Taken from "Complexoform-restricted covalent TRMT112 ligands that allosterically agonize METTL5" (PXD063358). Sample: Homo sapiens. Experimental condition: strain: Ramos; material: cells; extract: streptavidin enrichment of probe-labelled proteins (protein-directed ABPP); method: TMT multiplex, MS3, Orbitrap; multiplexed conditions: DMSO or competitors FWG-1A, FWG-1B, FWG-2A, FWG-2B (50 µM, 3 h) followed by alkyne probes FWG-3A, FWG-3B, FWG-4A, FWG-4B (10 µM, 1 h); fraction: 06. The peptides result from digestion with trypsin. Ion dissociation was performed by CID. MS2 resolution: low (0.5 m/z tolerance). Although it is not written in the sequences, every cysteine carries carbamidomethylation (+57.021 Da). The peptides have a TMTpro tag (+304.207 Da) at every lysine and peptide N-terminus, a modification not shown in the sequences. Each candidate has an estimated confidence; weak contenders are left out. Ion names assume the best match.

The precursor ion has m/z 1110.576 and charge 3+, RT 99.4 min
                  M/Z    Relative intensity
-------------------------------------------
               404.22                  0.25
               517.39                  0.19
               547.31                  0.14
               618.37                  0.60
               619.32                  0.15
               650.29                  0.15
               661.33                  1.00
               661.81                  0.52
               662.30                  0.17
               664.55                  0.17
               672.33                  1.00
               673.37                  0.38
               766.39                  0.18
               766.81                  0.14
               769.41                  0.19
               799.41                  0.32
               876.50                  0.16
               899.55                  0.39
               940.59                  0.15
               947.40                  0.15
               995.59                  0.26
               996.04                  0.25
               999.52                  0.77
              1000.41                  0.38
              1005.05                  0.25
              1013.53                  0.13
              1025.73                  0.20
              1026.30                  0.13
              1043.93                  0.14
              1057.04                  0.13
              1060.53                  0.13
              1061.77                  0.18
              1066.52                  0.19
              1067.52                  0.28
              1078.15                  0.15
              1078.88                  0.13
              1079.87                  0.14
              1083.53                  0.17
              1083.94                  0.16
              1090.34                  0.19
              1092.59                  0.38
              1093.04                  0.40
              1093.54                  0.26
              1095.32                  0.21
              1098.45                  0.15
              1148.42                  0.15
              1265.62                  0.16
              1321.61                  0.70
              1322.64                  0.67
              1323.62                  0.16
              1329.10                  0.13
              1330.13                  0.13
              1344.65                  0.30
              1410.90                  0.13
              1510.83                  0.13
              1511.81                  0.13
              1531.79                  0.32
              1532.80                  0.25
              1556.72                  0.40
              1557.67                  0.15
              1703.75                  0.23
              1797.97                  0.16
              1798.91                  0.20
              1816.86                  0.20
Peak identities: 661.33 is y12^2+ | 672.33 is y6 | 999.52 is y9 | 1321.61 is y12 | 1322.64 is y12 M+1 | 618.37 is b3 | 899.55 is b6 or b16^2+ | 673.37 is y6 M+1 | 1092.59 is b20-18^2+ | 1000.41 is y9 M+1 | 1531.79 is y14 | 1067.52 is y21^2+ | 1532.80 is y14 M+1 | 1798.91 is b16 M+1 | 766.39 is y14^2+ | 1083.53 is b8 | 1797.97 is b16 | 619.32 is b3 M+1 | 547.31 is b2 | 1510.83 is b13 | 1329.10 is b24^2+ | 1511.81 is b13 M+1
Sequence: LEAPPSPSLGSGLGTEPLPPQPTEPSSPER selected as M+1 (prob. 0.75); LEAPPSPSLGSGLGTEPLPPQ[Deamidated]PTEPSSPER (prob. 0.05); anything else (prob. 0.20)
Either deamidation, or the instrument picked a heavier isotope.
Observed mass: 3328.706 Da (M+1 peak)